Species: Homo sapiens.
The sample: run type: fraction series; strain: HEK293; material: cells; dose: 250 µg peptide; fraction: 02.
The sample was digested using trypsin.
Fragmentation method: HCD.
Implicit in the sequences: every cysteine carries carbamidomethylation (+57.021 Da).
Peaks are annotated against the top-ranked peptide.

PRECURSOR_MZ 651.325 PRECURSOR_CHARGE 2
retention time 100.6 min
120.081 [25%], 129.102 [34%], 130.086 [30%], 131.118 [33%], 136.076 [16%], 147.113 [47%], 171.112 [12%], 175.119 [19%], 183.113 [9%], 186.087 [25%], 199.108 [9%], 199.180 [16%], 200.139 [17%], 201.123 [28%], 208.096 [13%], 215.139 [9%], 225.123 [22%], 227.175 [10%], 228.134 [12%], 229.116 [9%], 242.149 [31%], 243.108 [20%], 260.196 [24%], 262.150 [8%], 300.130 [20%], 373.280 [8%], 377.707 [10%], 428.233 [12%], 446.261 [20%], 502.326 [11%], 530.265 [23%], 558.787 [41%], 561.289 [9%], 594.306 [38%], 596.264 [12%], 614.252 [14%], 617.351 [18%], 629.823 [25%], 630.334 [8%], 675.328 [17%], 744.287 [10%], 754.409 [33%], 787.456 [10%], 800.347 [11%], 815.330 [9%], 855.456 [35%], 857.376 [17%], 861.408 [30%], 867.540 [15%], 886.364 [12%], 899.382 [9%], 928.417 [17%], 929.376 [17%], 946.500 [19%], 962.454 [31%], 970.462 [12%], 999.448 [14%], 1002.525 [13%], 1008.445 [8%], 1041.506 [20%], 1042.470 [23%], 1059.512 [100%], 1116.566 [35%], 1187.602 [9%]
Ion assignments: 147.113 = y1 +K, 260.196 = y2 +L, 373.280 = y3 +L, 502.326 = y4 +E, 617.351 = y5 +D, 754.409 = y6 +H, 377.707 = y6++, 855.456 = y7 +T, 428.233 = y7++, 1002.525 = y8 +F, 1116.566 = y10 +GG, 558.787 = y10++, 1187.602 = y11 +A, 594.306 = y11++, 186.087 = b2 +(+43.01)-AA, 243.108 = b3 +G, 300.130 = b4 +G, 929.376 = b9, 129.102 = y1-H2O, 130.086 = y1-NH3, 120.081 = Imm-F
Possible sequences:
  (+43.01)-AAGGFTHDELLK 0.99
PTMs: carbamylation on the N-terminus; Formula: C57H88N16O19; Calculated mass: 1300.6412 Da; Intensity explained: 40%; Protein: Ribosomal RNA processing protein 1 homolog A (RRP1, P56182)